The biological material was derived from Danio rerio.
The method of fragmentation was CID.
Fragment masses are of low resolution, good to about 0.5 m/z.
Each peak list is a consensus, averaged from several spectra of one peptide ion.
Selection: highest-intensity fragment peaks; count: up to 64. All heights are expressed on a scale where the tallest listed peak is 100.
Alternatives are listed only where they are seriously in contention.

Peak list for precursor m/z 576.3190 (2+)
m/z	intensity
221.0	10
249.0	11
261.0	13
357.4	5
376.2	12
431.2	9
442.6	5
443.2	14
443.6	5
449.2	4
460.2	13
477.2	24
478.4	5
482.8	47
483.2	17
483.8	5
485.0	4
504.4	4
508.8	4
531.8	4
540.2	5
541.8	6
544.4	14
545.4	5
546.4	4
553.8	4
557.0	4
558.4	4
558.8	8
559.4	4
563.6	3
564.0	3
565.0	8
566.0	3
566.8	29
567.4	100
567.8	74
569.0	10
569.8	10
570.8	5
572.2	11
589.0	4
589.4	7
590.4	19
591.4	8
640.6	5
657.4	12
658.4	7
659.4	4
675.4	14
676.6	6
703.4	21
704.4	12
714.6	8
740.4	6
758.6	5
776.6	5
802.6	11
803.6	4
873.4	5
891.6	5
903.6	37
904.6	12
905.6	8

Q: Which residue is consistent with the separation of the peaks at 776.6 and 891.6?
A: Subtraction gives 115.0, which matches the residue mass of aspartate (D) (115.0).

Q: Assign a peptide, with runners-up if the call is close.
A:
1) TFTVLITDNK, probability 99%

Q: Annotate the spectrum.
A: 261.0 [y2+], 376.2 [y3+], 477.2 [y4+], 590.4 [y5+], 703.4 [y6+], 802.6 [y7+], 903.6 [y8+], 249.0 [b2+], 449.2 [b4+], 675.4 [b6+], 776.6 [b7+], 891.6 [b8+], 460.2 [y4-NH3+], 431.2 [b4-H2O+], 544.4 [b5-H2O+], 657.4 [b6-H2O+], 873.4 [b8-H2O+], 221.0 [a2+], 567.4 [precursor-H2O++], 478.4 [y4+ M+1], 545.4 [b5-H2O+ M+1], 591.4 [y5+ M+1], 676.6 [b6+ M+1], 704.4 [y6+ M+1], 803.6 [y7+ M+1], 904.6 [y8+ M+1]

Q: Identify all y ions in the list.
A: y2, y3, y4, y5, y6, y7 and y8.

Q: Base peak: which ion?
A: That peak, m/z 567.4, is precursor-H2O++: the whole peptide after loss of water.